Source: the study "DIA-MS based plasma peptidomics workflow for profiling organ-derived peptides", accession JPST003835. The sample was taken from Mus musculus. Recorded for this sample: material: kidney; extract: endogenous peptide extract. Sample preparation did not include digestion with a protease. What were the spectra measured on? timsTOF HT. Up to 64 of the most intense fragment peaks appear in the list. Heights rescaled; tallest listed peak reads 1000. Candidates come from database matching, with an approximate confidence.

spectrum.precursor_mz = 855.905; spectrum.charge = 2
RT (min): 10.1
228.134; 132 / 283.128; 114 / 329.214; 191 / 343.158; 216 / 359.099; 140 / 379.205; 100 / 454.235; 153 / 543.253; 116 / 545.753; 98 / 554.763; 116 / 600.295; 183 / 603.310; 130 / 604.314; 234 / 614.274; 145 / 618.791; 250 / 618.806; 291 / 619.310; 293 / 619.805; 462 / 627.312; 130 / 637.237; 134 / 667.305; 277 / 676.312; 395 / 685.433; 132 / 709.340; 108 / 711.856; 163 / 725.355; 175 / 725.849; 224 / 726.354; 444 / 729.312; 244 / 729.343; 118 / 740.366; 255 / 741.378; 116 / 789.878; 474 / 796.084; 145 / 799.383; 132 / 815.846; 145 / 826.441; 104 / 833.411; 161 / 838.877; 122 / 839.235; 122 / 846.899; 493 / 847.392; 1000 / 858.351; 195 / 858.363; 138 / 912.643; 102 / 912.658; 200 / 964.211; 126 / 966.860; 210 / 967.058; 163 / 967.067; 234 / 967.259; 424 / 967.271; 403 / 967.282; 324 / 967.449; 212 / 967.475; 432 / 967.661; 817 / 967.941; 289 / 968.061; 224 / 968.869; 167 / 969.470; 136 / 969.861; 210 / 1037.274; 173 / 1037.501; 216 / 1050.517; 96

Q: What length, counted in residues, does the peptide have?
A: 15 residues.

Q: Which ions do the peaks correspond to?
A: y5 = 603.31; y6 = 740.37; y14++ = 799.38; b5 = 543.25; b7 = 729.31; b8 = 858.36; b10++ = 554.76; b11++ = 618.81; b12++ = 676.31; b13++ = 725.85; b14++ = 789.88; y3-NH3 = 343.16; b10-H2O++ = 545.75; b12-H2O++ = 667.31; precursor-H2O++ = 846.90; precursor-NH3++ = 847.39; b11++ 13C = 619.31

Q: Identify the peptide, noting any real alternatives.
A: (ac)-AASRDADEIHKDVQN (0.99)